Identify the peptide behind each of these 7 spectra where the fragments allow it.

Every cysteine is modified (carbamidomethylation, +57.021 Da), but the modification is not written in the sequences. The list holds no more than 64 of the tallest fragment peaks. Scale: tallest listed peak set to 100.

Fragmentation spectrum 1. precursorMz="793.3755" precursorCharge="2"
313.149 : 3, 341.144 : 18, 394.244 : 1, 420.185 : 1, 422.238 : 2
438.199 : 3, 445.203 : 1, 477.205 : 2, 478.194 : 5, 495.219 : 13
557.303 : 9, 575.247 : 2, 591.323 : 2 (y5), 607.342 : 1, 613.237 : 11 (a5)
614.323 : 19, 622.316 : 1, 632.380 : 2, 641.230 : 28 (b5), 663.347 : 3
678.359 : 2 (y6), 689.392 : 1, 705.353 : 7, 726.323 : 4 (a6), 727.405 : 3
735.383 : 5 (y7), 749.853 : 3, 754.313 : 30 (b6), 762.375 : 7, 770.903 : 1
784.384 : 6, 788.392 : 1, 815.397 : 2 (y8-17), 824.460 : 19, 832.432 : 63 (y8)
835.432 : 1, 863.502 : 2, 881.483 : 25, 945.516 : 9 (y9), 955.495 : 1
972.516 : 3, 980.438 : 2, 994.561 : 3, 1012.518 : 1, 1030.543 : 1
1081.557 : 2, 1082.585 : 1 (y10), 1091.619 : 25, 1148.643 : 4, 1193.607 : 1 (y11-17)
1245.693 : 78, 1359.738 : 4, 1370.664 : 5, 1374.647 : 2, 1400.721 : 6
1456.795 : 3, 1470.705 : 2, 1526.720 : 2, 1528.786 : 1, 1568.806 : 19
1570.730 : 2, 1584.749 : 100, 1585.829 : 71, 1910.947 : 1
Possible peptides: {"YN[Ammonia-loss]DQHIPGSPFTAR": "40%", "YNDQ[Ammonia-loss]HIPGSPFTAR": "30%"}
These differ only in where the modification sits.

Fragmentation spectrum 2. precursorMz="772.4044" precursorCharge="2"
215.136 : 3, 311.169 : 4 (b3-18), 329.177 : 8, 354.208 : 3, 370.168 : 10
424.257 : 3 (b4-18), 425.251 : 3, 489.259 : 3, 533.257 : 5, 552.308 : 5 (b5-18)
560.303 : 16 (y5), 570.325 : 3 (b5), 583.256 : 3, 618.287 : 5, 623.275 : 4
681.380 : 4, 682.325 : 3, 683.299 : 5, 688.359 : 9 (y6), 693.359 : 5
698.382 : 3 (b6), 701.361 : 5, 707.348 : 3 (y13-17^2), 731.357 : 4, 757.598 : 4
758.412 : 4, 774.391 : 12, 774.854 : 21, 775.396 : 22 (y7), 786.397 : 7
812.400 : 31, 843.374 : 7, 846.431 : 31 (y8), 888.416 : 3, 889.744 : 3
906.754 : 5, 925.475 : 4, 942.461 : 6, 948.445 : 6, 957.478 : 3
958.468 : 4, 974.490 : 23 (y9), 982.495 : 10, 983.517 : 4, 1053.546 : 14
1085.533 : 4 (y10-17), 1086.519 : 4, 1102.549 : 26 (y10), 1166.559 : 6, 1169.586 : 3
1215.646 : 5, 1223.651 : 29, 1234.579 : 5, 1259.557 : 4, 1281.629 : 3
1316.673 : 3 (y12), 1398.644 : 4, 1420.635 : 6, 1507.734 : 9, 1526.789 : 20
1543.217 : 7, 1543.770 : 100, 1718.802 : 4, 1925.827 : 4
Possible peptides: {"LNTLQQASQAQVDK": "99%"}
Order taken from the database: L1-N2, T3-L4, A10-K14

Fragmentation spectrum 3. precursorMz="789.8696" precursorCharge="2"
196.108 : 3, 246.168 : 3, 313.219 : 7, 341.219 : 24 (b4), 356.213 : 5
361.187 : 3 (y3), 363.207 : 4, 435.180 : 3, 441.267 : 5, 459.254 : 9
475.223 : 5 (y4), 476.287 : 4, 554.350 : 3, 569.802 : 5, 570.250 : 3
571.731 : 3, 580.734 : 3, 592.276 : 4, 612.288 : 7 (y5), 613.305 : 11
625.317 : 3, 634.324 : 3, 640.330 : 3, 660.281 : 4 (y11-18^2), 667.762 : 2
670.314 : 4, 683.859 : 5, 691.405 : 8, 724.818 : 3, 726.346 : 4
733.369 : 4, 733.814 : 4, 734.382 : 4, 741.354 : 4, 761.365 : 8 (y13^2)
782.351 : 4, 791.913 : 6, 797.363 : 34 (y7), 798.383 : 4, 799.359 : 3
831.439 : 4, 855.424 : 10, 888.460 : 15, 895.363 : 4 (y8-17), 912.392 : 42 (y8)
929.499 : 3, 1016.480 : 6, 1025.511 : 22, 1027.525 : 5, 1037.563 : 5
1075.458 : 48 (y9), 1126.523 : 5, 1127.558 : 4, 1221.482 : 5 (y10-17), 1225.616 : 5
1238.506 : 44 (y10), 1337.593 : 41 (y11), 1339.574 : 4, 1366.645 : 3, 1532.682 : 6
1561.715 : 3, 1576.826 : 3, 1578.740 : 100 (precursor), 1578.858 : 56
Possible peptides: {"GAIVYYDGQHNDAR": "99%"}
Order taken from the database: A2-I3, G8-Q9, D12-R14

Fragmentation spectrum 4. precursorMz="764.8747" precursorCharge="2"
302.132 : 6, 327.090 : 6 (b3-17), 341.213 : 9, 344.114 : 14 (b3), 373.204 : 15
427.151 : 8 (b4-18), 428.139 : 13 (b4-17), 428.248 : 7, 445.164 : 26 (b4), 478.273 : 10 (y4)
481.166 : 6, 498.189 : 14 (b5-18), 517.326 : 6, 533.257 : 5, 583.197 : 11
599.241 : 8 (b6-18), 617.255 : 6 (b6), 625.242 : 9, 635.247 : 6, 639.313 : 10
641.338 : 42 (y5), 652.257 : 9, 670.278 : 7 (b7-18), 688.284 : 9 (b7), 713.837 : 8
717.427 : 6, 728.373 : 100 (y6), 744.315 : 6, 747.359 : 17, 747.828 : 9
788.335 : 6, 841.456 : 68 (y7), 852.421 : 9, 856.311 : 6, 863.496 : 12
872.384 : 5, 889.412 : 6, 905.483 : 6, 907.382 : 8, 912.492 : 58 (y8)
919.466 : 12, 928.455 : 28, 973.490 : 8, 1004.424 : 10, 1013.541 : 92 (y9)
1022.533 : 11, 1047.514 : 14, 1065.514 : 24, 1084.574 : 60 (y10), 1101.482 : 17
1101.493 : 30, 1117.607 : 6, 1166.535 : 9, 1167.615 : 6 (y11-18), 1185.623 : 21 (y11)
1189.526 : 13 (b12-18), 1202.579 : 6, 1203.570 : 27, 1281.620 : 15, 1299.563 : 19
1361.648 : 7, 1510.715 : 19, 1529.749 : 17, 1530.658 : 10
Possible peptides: {"NDNTATALSYGVFR": "99%"}
Order taken from the database: N1-N3, G11-R14

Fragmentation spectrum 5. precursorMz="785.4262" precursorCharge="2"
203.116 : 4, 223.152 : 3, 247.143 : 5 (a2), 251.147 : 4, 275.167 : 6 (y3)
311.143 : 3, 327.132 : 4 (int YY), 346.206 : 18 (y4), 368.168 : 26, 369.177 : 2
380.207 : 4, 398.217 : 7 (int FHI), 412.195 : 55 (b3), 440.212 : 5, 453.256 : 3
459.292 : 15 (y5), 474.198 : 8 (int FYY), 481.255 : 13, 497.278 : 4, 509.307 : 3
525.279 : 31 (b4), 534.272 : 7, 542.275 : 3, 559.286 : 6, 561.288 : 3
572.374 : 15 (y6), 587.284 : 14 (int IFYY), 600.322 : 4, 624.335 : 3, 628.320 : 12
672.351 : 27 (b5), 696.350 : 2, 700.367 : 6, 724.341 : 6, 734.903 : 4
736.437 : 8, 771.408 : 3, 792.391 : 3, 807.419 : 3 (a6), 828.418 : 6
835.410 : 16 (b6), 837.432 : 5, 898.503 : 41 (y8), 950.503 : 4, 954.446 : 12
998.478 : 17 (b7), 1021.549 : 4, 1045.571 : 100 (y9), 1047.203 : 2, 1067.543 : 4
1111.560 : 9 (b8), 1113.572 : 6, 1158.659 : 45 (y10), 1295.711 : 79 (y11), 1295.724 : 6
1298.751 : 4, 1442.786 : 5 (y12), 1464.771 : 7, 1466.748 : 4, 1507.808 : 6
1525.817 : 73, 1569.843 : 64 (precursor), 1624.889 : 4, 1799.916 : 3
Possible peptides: {"[Delta:H(2)C(2)]-TFHIFYYLLAGAK": "85%"}
Order taken from the database: G11-K13

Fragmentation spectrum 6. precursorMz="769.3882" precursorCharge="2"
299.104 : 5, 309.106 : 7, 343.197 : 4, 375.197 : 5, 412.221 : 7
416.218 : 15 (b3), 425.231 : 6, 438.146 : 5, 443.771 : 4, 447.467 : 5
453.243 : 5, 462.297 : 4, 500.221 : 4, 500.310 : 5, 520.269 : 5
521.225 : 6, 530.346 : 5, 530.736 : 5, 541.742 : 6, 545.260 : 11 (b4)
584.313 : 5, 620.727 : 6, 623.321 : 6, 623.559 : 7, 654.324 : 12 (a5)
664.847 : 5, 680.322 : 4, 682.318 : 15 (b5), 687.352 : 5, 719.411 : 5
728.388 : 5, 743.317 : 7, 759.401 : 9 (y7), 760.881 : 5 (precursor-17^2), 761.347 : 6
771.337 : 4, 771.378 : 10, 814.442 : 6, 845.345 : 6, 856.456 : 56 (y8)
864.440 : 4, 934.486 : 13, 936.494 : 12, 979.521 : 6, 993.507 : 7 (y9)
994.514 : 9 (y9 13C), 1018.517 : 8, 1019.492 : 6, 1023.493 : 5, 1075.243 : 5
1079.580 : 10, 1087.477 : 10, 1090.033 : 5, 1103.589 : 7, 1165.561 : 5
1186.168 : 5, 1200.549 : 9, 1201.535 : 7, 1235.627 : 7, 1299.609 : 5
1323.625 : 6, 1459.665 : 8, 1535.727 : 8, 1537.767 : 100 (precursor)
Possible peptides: {"[Delta:H(2)C(2)]-FLEEHPGGEEVLR": "35%"}

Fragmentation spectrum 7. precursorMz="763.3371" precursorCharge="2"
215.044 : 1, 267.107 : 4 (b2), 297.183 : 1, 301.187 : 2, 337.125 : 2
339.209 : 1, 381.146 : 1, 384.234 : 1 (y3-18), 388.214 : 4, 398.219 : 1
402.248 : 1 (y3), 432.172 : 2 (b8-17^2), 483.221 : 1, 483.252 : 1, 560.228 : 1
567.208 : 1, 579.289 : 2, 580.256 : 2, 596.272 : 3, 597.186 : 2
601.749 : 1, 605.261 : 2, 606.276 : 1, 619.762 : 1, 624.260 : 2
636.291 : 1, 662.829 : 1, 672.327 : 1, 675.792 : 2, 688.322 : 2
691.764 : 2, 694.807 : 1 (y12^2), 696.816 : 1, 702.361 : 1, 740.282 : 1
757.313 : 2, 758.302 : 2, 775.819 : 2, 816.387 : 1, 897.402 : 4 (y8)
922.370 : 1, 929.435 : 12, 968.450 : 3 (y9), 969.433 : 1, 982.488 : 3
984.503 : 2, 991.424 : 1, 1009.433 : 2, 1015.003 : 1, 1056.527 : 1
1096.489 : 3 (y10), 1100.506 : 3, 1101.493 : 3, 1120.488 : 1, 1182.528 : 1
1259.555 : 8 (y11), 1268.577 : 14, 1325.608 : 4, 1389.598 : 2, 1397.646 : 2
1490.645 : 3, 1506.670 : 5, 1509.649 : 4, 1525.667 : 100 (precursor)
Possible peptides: {"HEYQAN[Ammonia-loss]GPEDLNR": "30%"}

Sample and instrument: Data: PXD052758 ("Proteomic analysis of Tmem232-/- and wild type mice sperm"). Sample source (organism): Mus musculus. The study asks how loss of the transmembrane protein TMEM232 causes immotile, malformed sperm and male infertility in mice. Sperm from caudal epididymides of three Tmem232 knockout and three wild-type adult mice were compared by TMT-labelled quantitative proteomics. The digesting enzyme was trypsin. For these measurements the instrument was timsTOF Pro. Multiply charged fragments may be listed at their singly charged m/z, since the data were charge-deconvoluted.